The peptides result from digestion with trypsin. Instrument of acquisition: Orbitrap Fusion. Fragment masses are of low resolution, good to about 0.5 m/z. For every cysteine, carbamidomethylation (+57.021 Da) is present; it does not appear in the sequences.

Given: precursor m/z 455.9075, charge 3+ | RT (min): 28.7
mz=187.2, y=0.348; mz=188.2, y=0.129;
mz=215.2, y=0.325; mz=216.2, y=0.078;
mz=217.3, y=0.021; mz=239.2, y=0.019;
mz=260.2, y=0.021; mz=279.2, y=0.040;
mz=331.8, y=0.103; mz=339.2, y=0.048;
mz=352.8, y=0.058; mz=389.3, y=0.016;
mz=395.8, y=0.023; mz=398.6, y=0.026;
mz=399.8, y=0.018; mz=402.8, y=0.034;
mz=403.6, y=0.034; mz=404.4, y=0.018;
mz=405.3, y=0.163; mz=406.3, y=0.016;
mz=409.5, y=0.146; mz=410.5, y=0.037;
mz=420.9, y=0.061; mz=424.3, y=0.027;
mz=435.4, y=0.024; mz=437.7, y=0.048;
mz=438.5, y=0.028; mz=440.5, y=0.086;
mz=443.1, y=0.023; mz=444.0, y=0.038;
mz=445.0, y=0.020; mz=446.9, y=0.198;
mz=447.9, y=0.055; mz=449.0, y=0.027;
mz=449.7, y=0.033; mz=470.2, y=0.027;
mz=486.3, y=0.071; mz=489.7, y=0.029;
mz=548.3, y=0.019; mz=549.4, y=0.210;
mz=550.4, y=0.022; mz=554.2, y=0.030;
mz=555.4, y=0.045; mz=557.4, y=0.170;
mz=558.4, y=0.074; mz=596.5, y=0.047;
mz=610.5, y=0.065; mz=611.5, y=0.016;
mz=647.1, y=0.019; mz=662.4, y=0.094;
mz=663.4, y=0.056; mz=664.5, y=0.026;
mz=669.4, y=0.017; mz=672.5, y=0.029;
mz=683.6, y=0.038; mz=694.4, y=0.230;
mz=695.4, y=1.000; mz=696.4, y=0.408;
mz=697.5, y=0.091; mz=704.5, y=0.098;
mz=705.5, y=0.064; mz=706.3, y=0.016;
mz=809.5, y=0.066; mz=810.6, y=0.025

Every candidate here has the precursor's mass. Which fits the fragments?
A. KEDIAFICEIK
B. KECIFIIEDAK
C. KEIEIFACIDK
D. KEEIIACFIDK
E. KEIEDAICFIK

A fits best.

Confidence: 99%
Peak identities: y3 +EIK 389.3, y4 +C 549.4, y5 +I 662.4, y5^2 331.8, y6 +F 809.5, y6^2 405.3, b3^2 +KED 187.2, b4 +I 486.3, b5 +A 557.4, b5^2 279.2, b6 +F 704.5, b6^2 352.8, b7^2 +I 409.5, y4 13C 550.4, b5 13C 558.4, y6 13C 810.6